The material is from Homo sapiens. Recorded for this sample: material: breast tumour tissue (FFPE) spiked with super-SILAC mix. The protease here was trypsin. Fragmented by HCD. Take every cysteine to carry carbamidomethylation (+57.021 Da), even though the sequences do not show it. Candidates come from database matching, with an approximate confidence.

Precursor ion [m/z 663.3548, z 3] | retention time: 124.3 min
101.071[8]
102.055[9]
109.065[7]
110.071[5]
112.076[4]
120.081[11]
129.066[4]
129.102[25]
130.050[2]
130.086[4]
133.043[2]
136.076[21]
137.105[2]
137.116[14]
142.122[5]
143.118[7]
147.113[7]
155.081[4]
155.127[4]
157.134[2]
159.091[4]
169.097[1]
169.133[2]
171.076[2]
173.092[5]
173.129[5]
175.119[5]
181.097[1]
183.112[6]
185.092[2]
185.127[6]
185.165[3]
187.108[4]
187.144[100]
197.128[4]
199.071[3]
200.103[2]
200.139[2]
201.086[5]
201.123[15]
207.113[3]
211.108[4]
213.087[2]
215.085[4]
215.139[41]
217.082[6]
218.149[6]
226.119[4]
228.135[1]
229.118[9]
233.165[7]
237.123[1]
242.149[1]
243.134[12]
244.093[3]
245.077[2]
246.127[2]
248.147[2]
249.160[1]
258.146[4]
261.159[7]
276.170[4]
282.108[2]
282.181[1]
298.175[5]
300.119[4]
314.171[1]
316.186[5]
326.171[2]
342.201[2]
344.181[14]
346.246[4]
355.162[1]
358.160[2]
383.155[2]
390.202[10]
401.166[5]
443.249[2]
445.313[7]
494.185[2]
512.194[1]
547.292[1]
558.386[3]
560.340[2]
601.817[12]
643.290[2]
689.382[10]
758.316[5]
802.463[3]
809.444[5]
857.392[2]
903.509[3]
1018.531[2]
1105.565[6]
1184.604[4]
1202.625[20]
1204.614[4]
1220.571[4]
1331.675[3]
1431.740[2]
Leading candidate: TITLEVEPSDTIEN(deam)VKAK (prob. 0.99)
Error: +3.2 ppm | Backbone bonds with an ion: 14 of 17 | Stretches of unproven order: T1-I2, L4-V6
Peak assignments: 187.144 [a2]; 215.139 [b2]; 129.102 [y1-H2O]; 1202.625 [y11]; 201.123 [y2-NH3]; 344.181 [internal-TLE]; 243.134 [internal-LE]; 601.817 [y11++]; 689.382 [y6]; 229.118 [internal-EV]; 102.055 [imm E]; 147.113 [y1]; 445.313 [y4]; 1105.565 [y10]; 218.149 [y2]; 217.082 [internal-DT]; 298.175 [b3-H2O]; 316.186 [b3]; 401.166 [internal-PSDT]; 197.128 [b2-H2O]; 300.119 [internal-PSD]; 211.108 [internal-EV-H2O]; 1184.604 [y11-H2O]; 346.246 [y3]; 130.086 [y1-NH3]; 199.071 [internal-DT-H2O]; 903.509 [y8]; 802.463 [y7]; 1331.675 [y12]; 443.249 [internal-TLEV]; 1018.531 [y9]; 326.171 [internal-VEP]; 245.077 [internal-EN(deam)]; 342.201 [internal-LEV]; 560.340 [y5]; 200.139 [y2-H2O]; 643.290 [internal-PSDTIE]; 185.092 [internal-PS]; 358.160 [internal-EVE]; 282.108 [internal-PSD-H2O]